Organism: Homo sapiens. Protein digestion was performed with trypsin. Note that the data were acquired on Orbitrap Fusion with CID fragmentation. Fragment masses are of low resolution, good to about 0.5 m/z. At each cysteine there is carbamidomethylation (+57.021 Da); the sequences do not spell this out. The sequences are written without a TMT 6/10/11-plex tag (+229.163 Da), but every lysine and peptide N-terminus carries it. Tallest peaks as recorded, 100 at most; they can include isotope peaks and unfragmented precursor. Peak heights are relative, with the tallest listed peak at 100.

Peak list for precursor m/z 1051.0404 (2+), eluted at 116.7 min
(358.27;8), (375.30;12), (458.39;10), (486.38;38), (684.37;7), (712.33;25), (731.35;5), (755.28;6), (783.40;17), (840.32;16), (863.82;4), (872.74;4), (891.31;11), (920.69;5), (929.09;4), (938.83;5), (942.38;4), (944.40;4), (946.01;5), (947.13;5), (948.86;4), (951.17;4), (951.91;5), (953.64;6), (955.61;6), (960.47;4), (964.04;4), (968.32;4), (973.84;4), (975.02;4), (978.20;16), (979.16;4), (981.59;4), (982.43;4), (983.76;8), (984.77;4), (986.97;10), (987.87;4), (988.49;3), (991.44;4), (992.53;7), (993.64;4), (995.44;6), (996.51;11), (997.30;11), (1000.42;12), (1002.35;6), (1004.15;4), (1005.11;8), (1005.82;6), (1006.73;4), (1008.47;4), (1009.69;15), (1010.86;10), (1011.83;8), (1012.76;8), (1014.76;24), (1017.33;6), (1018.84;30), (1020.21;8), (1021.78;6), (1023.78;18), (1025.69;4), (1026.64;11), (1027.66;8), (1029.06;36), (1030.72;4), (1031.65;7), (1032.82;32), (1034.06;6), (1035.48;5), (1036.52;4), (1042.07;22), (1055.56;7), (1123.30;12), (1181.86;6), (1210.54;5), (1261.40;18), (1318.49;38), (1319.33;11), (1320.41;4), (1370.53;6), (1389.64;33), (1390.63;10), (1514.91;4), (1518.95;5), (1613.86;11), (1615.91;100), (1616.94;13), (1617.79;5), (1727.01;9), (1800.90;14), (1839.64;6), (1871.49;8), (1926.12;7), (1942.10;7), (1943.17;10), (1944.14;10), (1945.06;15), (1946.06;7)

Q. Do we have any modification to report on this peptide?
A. No, nothing to report.

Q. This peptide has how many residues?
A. The peptide is 18 residues long.

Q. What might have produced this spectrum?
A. AGQPEAGPWSCSGVILSR 99%

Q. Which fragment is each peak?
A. 375.30 y3; 731.35 y7; 891.31 y8; 978.20 y9; 1261.40 y11; 1318.49 y12; 1389.64 y13; 1615.91 y15; 1800.90 y17; 358.27 b2; 486.38 b3; 712.33 b5; 783.40 b6; 840.32 b7; 1123.30 b9; 1210.54 b10; 1370.53 b11; 1613.86 b14; 960.47 y9-H2O; 458.39 a3; 684.37 a5; 755.28 a6; 1042.07 prec-H2O^2+; 979.16 y9 M+1; 1319.33 y12 M+1; 1390.63 y13 M+1; 1616.94 y15 M+1

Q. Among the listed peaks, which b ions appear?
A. b2, b3, b5, b6, b7, b9, b10, b11 and b14.